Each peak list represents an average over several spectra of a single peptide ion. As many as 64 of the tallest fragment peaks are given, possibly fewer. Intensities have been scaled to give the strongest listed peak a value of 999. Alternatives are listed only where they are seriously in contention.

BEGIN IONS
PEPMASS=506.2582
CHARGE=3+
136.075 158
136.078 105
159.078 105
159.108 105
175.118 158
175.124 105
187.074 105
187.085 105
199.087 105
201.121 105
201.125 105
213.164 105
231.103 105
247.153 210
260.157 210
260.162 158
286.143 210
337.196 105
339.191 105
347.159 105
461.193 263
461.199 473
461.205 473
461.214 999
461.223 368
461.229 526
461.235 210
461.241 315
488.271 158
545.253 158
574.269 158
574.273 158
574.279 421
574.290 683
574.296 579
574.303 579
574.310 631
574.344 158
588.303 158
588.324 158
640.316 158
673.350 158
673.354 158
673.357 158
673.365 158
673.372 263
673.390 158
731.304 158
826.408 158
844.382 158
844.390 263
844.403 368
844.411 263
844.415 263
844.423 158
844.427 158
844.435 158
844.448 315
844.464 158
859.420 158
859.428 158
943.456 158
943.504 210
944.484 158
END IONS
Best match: EKSEALGEVLNGDR
Confidence: secure
Modified residues: none
Chemical formula: C62H105N19O25
Share of listed intensity explained: 24%
Interpreted peaks:
y1 175.118
y4^2 231.103
int GEV 286.143
y6^2 337.196
y3 347.159
y4 461.214
b5 545.253
y5 574.296
b6-H2O 640.316
y6 673.365
b8-H2O 826.408
b8 844.403
y8 859.428
b9 943.456

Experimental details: The biological source of the sample is Zea mays. Acquired with CID fragmentation.